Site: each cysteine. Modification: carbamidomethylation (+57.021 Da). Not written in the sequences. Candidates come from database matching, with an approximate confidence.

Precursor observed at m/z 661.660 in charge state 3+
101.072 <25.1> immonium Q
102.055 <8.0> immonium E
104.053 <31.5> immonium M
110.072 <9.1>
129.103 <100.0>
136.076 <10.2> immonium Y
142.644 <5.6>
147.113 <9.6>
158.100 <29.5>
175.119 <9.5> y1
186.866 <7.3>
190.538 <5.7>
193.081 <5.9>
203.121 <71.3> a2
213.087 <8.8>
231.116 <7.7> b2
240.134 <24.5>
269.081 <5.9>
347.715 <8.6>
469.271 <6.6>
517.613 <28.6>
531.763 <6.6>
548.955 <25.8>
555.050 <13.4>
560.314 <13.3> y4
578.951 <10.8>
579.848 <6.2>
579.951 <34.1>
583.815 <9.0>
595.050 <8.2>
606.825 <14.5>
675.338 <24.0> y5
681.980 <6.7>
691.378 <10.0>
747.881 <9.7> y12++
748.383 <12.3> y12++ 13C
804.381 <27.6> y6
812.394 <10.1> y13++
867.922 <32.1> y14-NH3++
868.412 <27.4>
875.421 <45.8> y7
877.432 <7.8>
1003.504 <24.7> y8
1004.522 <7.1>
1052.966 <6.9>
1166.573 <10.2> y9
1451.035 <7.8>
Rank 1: MVQEAEKYKAEDEKQR selected as M+1, strong
Share of listed intensity explained: 45%
Backbone bonds with an ion: 10 of 15
Source protein: Heat shock cognate 71 kDa protein (HSPA8, P11142)
Neutral mass: 1981.958 Da (M+1 peak)

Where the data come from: Sample species: Homo sapiens. Cleavage enzyme: trypsin. The experiment used HCD for fragmentation.